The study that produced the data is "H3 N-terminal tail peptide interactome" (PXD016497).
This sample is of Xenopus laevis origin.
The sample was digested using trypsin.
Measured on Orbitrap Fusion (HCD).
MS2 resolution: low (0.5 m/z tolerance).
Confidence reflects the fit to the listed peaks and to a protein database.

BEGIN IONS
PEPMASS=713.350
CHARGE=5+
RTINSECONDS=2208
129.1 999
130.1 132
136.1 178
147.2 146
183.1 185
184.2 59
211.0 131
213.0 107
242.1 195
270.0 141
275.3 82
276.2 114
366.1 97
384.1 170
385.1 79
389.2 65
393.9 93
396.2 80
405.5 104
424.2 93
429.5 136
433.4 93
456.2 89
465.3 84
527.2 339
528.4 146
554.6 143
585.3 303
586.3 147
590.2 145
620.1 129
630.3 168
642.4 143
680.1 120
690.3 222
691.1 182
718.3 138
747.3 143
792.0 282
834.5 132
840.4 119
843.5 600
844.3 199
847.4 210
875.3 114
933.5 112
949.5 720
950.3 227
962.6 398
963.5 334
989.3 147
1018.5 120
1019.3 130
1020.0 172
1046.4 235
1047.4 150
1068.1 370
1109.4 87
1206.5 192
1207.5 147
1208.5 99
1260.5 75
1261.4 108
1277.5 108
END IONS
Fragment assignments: [(276.2, "y2"), (389.2, "y3"), (585.3, "y5"), (1109.4, "y10"), (1206.5, "y11"), (1277.5, "y12"), (792.0, "y15++"), (962.6, "y19++"), (1019.3, "y20++"), (385.1, "b3"), (456.2, "b4"), (527.2, "b5"), (690.3, "b6"), (747.3, "b7"), (875.3, "b8"), (989.3, "b10"), (1046.4, "b11"), (129.1, "y1-H2O"), (396.2, "y7-H2O++"), (1260.5, "y12-NH3"), (847.4, "a8"), (586.3, "y5 M+1"), (1047.4, "b11 M+1"), (1207.5, "y11 M+1")]
Ranking: {"NRNAAYGQGGGPDGNPLGGVQPHAAPGNESHPVLEK": "99%"}
Monoisotopic mass: 3561.7098 Da | Explained intensity: 41% | Bond coverage: 17 of 35 | From protein: YTH domain-containing family protein (ythdf1.S, A0A974BTF5) | Order not shown by the fragments: N1-N3, P12-P16, G18-Q21, P22-A24, G27-H31, P32-V33, E35-K36